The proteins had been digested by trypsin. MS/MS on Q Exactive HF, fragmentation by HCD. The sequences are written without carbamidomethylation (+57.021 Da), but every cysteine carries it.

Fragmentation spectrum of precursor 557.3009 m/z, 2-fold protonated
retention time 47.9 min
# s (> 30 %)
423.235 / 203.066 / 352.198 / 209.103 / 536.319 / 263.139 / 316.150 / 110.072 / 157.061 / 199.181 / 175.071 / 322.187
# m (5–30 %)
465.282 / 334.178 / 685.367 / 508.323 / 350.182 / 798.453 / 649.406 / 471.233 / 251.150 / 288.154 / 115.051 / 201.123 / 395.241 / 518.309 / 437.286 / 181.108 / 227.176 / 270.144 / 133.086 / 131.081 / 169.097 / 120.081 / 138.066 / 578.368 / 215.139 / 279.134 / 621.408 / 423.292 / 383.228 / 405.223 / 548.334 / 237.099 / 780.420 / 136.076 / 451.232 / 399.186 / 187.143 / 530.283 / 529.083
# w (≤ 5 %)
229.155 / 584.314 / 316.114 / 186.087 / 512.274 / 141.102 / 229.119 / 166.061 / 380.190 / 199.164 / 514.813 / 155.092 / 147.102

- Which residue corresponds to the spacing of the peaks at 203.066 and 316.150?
  Subtraction gives 113.084, which matches the residue mass of leucine or isoleucine (L/I) (113.084).

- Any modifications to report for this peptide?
  No, there is none to report.

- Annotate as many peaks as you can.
  263.139 is y2 +PF; 334.178 is y3 +A; 471.233 is y4 +H; 584.314 is y5 +L; 685.367 is y6 +T; 798.453 is y7 +I; 203.066 is b2 +SD; 316.150 is b3 +I; 530.283 is b5 +IT; 780.420 is b7 +LH; 512.274 is b5-H2O; 175.071 is a2; 288.154 is a3; 322.187 is internal LHA; 352.198 is internal TLH; 423.235 is internal TLHA; 465.282 is internal ITLH; 110.072 is imm. H; 120.081 is imm. F

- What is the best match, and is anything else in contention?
  SDIITLHAPF
P(correct): 0.99
Lower-ranked matches: none in contention

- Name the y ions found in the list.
  y2, y3, y4, y5, y6 and y7.

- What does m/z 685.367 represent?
  That peak, m/z 685.367, is y6: the last 6 residues (TLHAPF), charge 1+.

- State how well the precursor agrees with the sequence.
  Computed m/z 557.3006, giving +0.6 ppm error.